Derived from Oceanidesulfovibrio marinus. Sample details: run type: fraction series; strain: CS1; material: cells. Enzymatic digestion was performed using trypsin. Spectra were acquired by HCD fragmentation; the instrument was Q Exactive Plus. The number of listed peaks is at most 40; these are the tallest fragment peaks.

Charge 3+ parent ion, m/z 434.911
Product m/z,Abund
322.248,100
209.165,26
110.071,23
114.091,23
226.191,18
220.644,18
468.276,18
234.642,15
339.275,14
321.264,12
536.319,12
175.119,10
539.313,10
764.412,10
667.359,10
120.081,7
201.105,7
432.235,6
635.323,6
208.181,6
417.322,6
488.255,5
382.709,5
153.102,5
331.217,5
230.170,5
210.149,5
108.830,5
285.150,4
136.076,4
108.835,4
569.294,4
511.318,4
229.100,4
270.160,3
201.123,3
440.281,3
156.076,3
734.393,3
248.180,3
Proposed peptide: (tmt)-THAPMTLFR
Probability: 0.99
Modified residues: a TMT 6/10/11-plex tag on the N-terminus | Formula: C56[13C]4H96N15[15N]O14S | Monoisotopic mass: 1301.7117 Da | Share of listed intensity explained: 32% | Cleavages seen: 6 of 8 | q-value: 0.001 | Protein: 5-methylthioadenosine/S-adenosylhomocysteine deaminase (mtaD, A0ABX6NE26) | Neutral mass: 1301.711 Da | Specificity: one end was not made by the enzyme | Order taken from the database: T6-F8
Identified fragments: [(110.071, "imm(H)"), (120.081, "imm(F)"), (175.119, "y1"), (230.170, "tag ion"), (234.642, "b2^2+"), (270.160, "b3^2+"), (331.217, "b1"), (382.709, "y6^2+"), (440.281, "a2"), (468.276, "b2"), (511.318, "a3"), (536.319, "y4"), (539.313, "b3"), (667.359, "y5"), (764.412, "y6")]